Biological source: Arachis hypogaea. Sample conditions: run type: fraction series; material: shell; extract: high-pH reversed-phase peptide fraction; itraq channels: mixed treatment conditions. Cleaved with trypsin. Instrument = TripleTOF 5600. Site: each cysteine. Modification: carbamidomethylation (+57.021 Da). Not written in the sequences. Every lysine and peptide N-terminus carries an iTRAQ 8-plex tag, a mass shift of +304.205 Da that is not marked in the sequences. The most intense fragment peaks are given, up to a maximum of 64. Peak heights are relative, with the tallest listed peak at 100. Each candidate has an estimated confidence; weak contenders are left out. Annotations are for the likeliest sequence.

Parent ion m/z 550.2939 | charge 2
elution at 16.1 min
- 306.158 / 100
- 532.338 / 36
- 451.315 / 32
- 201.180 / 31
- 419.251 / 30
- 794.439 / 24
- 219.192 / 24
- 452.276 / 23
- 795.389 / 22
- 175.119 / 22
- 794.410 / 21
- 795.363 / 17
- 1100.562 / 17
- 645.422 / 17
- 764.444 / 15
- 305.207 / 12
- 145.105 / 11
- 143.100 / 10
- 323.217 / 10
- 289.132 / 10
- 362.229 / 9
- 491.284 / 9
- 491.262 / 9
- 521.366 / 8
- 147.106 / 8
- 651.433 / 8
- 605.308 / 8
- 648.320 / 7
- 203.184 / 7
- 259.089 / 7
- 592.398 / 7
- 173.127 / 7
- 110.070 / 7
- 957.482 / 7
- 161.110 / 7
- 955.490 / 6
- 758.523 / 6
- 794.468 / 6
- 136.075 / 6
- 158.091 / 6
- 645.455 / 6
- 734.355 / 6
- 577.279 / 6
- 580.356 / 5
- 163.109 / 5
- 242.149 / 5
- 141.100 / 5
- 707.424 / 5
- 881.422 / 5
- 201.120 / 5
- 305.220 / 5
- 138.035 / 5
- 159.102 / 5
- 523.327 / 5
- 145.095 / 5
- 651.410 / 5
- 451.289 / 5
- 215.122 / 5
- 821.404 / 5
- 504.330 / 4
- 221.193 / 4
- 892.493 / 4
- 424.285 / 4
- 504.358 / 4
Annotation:
158.091  y1-NH3
175.119  y1
289.132  y2-NH3
306.158  y2
424.285  a1
452.276  b1
523.327  b2
577.279  y5
648.320  y6
794.439  b5
Candidate peptides:
1) FAGVDMR (prob. 0.95)
Monoisotopic mass: 1098.5799 Da | Mass error: -6.0 ppm | Matched intensity: 28% | Cleavages seen: 4 of 6